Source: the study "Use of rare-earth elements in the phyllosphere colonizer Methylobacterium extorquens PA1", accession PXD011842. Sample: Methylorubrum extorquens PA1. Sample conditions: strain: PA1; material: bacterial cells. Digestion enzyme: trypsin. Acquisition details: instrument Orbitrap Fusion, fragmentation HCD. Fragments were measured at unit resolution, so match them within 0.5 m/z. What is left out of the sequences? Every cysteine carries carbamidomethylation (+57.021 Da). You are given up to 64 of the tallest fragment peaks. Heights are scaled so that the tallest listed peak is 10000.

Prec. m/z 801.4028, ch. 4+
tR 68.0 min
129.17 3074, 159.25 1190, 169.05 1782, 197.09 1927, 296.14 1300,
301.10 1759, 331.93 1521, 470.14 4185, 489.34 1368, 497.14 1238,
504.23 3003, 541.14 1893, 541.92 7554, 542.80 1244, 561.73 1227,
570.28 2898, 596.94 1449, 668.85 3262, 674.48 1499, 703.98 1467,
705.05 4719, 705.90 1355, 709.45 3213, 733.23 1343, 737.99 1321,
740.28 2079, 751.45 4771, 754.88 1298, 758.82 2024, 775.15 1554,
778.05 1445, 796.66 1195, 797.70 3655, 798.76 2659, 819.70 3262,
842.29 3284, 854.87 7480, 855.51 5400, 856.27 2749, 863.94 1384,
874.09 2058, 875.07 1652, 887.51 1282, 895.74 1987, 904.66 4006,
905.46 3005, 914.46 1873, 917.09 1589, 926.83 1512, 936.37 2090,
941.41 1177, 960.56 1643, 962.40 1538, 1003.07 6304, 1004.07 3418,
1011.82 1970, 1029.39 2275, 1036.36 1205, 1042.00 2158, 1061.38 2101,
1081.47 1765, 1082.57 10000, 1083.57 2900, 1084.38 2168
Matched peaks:
  489.34 y(4)
  751.45 y(6)
  1082.57 y(9)
  541.92 y(9)(2+)
  705.05 b(13)(2+)
  504.23 b(14)(3+)
  819.70 b(15)(2+)
  854.87 b(16)(2+)
  904.66 b(17)(2+)
  1011.82 b(19)(2+)
  1061.38 b(20)(2+)
  740.28 b(21)(3+)
  895.74 b(17)-H2O(2+)
  914.46 y(7) or b(8)
  1083.57 y(9) iso1
Leading candidate: MKETAESHLGQPVTQAVITVPAYFN[Deamidated]DAQR [0.90]
PTMs: deamidation on N25
Elemental formula: C140H220N38O46S
Calculated mass: 3201.5765 Da
Matched intensity: 36%
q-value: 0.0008
Protein: Chaperone protein DnaK (dnaK, A9W6R7)
Species: Methylorubrum extorquens
Precursor neutral mass: 3201.582 Da